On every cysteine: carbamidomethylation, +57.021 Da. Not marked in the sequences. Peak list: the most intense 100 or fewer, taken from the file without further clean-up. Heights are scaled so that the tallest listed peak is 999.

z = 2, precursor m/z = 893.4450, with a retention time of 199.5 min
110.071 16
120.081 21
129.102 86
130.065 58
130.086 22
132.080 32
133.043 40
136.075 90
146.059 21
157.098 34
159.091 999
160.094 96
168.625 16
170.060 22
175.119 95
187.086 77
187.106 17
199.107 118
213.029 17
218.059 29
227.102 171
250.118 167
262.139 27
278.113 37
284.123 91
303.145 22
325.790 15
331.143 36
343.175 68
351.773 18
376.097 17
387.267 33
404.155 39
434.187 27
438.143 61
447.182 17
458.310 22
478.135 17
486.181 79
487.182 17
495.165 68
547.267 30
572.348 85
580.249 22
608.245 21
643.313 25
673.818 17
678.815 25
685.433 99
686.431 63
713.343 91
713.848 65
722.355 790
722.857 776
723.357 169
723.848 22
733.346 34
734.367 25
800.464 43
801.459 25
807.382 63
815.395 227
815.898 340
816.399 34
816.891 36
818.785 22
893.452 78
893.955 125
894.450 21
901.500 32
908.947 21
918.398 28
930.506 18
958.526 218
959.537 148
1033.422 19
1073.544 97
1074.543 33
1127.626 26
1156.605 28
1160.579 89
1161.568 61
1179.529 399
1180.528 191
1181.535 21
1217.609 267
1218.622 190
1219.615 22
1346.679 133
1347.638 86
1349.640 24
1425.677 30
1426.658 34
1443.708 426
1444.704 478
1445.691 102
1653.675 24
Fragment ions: 175.119 y1+ +R | 387.267 y3+ +LV | 458.310 y4+ +A | 572.348 y5+ +N | 685.433 y6+ +I | 800.464 y7+ +D | 901.500 y8+ +T | 958.526 y9+ +G | 1073.544 y10+ +D | 1160.579 y11+ +S | 1217.609 y12+ +G | 1346.679 y13+ +E | 673.818 y13++ | 1443.708 y14+ +P | 722.355 y14++ | 815.395 y15++ +W | 157.098 b2+ +GV | 343.175 b3+ +W | 1425.677 y14-H2O+ | 1426.658 y14-NH3+ | 713.343 y14-H2O++ | 129.102 a2+ | 199.107 int. PE-CO | 227.102 int. PE | 284.123 int. PEG | 486.181 int. PEGSD | 159.091 W immonium | 160.094 W immonium iso1 | 487.182 int. PEGSD iso1 | 686.431 y6+ iso1 | 713.848 y14-H2O++ iso1 | 722.857 y14++ iso1 | 723.357 y14++ iso2 | 815.898 y15++ iso1 | 816.399 y15++ iso2 | 959.537 y9+ iso1 | 1074.543 y10+ iso1 | 1218.622 y12+ iso1 | 1219.615 y12+ iso2 | 1444.704 y14+ iso1
Possible peptides:
* GVWPEGSDGTDINALVR [0.99]
Chemical formula: C77H120N22O27 | Calculated monoisotopic mass: 1784.8693 Da | Mass error: +3.4 ppm | Explained intensity: 72% | Bonds covered: 14 of 16 | Protein match: Echinoderm microtubule-associated protein-like 4 (EML4, Q9HC35) | Protein's organism: Homo sapiens | Residues whose order the peaks leave open: G1-V2, L15-V16

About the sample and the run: The sample comes from Homo sapiens. Recorded for this sample: fraction: 05. How were the ions fragmented? By HCD.